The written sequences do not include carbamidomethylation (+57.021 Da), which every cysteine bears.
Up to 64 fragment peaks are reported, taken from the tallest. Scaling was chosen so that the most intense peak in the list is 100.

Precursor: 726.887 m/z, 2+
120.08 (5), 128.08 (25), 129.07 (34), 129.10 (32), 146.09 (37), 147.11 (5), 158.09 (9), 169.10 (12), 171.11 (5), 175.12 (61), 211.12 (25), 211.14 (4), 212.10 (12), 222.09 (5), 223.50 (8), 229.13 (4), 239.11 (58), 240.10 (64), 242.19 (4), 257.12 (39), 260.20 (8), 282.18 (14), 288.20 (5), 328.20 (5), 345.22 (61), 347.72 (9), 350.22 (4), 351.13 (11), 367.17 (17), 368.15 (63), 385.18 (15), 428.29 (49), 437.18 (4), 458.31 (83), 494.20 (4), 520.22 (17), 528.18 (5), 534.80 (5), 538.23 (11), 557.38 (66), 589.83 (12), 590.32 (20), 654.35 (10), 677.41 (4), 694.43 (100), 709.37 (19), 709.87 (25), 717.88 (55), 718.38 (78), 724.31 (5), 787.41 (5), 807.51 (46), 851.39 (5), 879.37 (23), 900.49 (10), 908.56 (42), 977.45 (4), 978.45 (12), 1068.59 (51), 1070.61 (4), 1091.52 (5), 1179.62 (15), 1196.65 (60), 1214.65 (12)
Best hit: QQQCTLHVLGLR [confident, 99%]
Modified residues: only the fixed ones | Source protein: NACHT, LRR and PYD domains-containing protein 4C (Nlrp4c, Q3TKR3) | Residues: 943-954 | Protein's organism: Mus musculus | Residues whose order the peaks leave open: none
Peak identities: y1-NH3 at 158.09; internal-LG at 171.11; y1 at 175.12; a2 at 229.13; b2-H2O at 239.11; b2-NH3 at 240.10; b2 at 257.12; y2 at 288.20; y3-NH3 at 328.20; y3 at 345.22; y6 2+ at 347.72; internal-LHV at 350.22; b3-H2O at 367.17; b3-NH3 at 368.15; b3 at 385.18; y4 at 458.31; b4-NH3 at 528.18; y9 2+ at 534.80; y5 at 557.38; y10-H2O 2+ at 589.83; y10-NH3 2+ at 590.32; y11-NH3 2+ at 654.35; y6-NH3 at 677.41; y6 at 694.43; prec-H2O 2+ at 717.88; prec-NH3 2+ at 718.38; y7 at 807.51; b7-NH3 at 879.37; y8 at 908.56; b8-H2O at 977.45; b8-NH3 at 978.45; y9 at 1068.59; b9-NH3 at 1091.52; y10-NH3 at 1179.62; y10 at 1196.65

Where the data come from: Species sampled: Mus musculus. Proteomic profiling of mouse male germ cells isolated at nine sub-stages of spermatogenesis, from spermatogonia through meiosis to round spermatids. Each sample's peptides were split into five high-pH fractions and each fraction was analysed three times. The sample: material: male germ cells; fraction: fraction 5. Digestion: trypsin. The measurements used Q Exactive HF as the mass spectrometer and HCD for fragmentation.